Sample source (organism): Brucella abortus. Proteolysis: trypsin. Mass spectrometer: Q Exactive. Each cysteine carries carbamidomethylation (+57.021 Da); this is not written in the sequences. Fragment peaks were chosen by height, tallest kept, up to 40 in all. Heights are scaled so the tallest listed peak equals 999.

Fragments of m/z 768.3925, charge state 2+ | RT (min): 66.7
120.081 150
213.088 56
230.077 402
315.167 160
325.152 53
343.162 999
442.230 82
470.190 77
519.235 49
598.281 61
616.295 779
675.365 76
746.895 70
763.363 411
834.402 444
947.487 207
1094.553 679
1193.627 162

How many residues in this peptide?
It contains 13 residues.

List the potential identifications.
NDLVFIAFPDEQK
Confidence: 0.99
Also possible: none

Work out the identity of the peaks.
imm F (120.081), internal-PD (213.088), b2 (230.077), a3 (315.167), b3-H2O (325.152), b3 (343.162), b4 (442.230), internal-PDEQ (470.190), y5-H2O (598.281), y5 (616.295), y6 (763.363), y7 (834.402), y8 (947.487), y9 (1094.553), y10 (1193.627)

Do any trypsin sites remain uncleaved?
Count: 0.

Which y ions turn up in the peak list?
y5, y6, y7, y8, y9 and y10.

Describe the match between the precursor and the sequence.
m/z calculated: 768.3907. Resulting error: +2.4 ppm.

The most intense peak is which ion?
That's b3 at m/z 343.162, in other words the first 3 residues (NDL), charge 1+.